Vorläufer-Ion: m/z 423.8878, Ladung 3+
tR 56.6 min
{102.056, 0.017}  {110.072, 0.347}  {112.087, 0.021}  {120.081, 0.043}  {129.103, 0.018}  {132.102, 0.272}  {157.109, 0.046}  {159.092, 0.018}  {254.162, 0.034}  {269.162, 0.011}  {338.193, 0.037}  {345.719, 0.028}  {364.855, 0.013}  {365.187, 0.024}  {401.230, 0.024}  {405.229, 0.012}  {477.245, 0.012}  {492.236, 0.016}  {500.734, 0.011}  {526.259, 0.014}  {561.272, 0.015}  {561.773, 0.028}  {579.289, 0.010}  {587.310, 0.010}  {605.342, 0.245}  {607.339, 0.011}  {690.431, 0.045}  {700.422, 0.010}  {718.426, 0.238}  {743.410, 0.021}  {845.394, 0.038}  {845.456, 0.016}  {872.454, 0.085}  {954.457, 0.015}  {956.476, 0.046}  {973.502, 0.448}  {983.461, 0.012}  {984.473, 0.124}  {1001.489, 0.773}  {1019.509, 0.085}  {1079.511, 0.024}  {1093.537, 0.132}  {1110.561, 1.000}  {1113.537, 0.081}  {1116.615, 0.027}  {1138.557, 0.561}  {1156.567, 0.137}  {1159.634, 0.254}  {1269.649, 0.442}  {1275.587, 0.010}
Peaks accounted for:
mz,ion
132.102,y1
269.162,y2
254.162,b2
401.230,b3
587.310,b4
743.410,b5
872.454,b6
1001.489,b7
1138.557,b8
984.473,b7-17
561.272,b8-17(2+)
973.502,a7
1110.561,a8
1269.649,precursor
845.394,int(PFWREE)
102.056,Imm-E
110.072,Imm-H
112.087,Imm-R-17
120.081,Imm-F
159.092,Imm-W
Ranking: {"RPFWREEHI": "99%"}
Modified residues: none
Formula: C59H84N18O14
Monoisotopic mass: 1268.6414 Da
Intensity explained: 72%
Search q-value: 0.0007
Protein match: L-amino-acid oxidase (IL4I1, Q96RQ9)
Residues: 361-369
Protein's organism: Homo sapiens

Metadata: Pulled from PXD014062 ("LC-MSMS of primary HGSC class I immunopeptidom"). Origin (species): Homo sapiens. Sample details: material: ovarian tumor tissue; clinical group: high-grade serous ovarian carcinoma; extract: MHC class I immunoprecipitated peptides (W6/32). The analysis was done without digesting the sample with a protease. Spectrometer: Q Exactive HF.